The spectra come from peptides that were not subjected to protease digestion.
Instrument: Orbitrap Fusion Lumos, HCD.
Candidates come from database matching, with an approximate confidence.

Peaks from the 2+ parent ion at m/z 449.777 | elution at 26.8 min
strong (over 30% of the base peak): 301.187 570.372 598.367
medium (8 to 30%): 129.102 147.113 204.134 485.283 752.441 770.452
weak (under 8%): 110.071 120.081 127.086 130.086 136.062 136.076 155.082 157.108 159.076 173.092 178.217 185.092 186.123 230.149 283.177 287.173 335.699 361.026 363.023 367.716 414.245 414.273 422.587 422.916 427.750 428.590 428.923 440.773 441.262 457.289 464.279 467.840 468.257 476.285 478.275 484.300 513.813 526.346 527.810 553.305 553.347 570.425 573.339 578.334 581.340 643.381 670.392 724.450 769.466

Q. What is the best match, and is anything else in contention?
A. RVGTALPGK
Assignment confidence: 0.99
Alternatives: none

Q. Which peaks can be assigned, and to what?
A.
internal-PG-CO	127.086
y1-H2O+	129.102
y1-NH3+	130.086
y1+	147.113
internal-PG	155.082
internal-GT	159.076
internal-TA	173.092
y2-H2O+	186.123
y2+	204.134
y3-H2O+	283.177
y3+	301.187
b8-H2O++	367.716
b4+	414.245
y4+	414.273
precursor-H2O++	440.773
precursor-NH3++	441.262
a5+	457.289
b5-NH3+	468.257
b5+	485.283
a6+	570.372
b6-NH3+	581.340
b6+	598.367
y7+	643.381
a8+	724.450
b8+	752.441

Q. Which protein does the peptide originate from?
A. 1,4-alpha-glucan-branching enzyme (GBE1, Q04446), residues 637 to 645.

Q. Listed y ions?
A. y1, y2, y3, y4 and y7.